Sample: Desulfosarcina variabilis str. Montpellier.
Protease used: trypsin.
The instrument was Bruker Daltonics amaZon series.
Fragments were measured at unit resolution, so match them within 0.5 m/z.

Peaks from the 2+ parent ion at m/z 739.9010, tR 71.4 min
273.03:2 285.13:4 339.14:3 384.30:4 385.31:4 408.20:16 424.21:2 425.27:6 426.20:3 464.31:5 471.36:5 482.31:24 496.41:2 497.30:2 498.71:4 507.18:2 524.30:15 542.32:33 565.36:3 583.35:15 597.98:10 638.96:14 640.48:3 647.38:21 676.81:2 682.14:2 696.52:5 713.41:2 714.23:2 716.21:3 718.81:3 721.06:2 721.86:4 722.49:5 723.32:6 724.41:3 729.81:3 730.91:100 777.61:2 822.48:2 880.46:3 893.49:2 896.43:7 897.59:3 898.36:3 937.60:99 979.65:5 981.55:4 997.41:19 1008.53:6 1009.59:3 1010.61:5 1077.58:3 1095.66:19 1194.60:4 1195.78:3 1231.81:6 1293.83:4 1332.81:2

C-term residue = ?
Lysine (K).

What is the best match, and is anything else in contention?
GQVVSAPGSITPHTK
Certainty: 0.99

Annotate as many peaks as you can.
parent-H2O(2+) 730.91
y9 937.60
b6 542.32
y4 482.31
y13(2+) 647.38
y11 1095.66
b11 997.41
y5 583.35
b6-H2O 524.30
y12(2+) 597.98
b10 896.43
y10 1008.53
b13 1231.81
b11-H2O 979.65
b5 471.36
y4-H2O 464.31
y12 1194.60
y13 1293.83
b4 384.30
b3 285.13
y10 isotope 1009.59
b10 isotope 897.59
y5-H2O 565.36
y12 isotope 1195.78
b14 1332.81
y8-H2O 822.48

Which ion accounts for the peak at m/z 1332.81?
The peak at m/z 1332.81 is the ion b14, which here means the first 14 residues (GQVVSAPGSITPHT), charge 1+.

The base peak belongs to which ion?
The ion observed at m/z 730.91 is parent-H2O(2+). It represents the whole peptide after loss of water.

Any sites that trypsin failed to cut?
Missed sites: 0.